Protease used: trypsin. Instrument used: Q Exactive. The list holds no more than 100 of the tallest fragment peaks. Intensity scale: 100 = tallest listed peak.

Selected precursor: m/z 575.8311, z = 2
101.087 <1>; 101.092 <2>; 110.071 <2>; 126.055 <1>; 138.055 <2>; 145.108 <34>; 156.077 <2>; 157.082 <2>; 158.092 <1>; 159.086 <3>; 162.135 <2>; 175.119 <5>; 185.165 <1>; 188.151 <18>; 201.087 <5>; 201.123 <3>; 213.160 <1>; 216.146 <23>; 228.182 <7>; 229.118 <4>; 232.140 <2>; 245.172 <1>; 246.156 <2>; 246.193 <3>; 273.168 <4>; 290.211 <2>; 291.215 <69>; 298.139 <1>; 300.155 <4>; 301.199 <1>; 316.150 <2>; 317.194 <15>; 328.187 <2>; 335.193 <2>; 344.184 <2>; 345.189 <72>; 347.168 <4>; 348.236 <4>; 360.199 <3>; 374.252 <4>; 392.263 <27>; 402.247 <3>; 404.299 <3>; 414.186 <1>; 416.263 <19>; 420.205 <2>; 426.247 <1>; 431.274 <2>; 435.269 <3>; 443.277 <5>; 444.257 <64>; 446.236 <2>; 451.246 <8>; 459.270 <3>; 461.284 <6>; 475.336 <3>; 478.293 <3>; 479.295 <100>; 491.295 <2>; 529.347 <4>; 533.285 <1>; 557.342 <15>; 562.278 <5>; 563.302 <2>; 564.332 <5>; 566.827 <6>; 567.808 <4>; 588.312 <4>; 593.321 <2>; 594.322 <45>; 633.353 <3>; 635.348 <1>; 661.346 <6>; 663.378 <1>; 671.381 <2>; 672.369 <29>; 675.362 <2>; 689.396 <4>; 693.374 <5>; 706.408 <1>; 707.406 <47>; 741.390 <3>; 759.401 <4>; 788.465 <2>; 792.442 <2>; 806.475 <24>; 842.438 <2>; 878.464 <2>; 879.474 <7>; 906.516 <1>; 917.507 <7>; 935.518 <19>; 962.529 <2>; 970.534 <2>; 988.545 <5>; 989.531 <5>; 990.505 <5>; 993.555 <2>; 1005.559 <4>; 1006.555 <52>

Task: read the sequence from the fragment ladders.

The precursor sits at m/z 575.8311 with charge 2+, so the neutral mass is 1149.648 Da.

y ions: C-terminus first, starting mass water plus a proton (19.018):
y1 291.215: +272.197 = K(+144.10)
y2 392.263: +101.048 = T
y3 479.295: +87.032 = S
y4 594.322: +115.027 = D
y5 707.406: +113.084 = L/I
y6 806.475: +99.069 = V
y7 935.518: +129.043 = E
Between the last y ion and the whole peptide (MH+): 215.14 = A with the terminal +144.10

With a proton (1.007) as the starting point, the b ladder from the N-terminus reads:
b1 216.146: +215.139 = A with the terminal +144.10
b2 345.189: +129.043 = E
b3 444.257: +99.068 = V
b4 557.342: +113.085 = L/I
b5 672.369: +115.027 = D
b6 759.401: +87.032 = S
The gap from the last b ion to the whole peptide (MH+, less water) is 373.24, which corresponds to a gap that could be K(+144.10) + T

The spectrum matches [+144.1021]-AEVLDSTK[+144.1021], whose calculated mass is 1149.648 Da. Telling L from I takes more than these masses.

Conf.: 0.99
Identified fragments: 145.108 [whole tag], 185.165 [int VL-CO], 188.151 [a1], 201.123 [int EV-CO], 213.160 [int VL], 216.146 [b1], 229.118 [int EV], 291.215 [y1], 298.139 [int LDS-H2O], 316.150 [int LDS], 317.194 [a2], 328.187 [int VLD], 345.189 [b2], 374.252 [y2-H2O], 392.263 [y2], 416.263 [a3], 426.247 [b3-H2O], 444.257 [b3], 461.284 [y3-H2O], 479.295 [y3], 529.347 [a4], 557.342 [b4], 566.827 [precursor-H2O++], 594.322 [y4], 672.369 [b5], 689.396 [y5-H2O], 707.406 [y5], 741.390 [b6-H2O], 759.401 [b6], 788.465 [y6-H2O], 806.475 [y6], 842.438 [b7-H2O], 917.507 [y7-H2O], 935.518 [y7]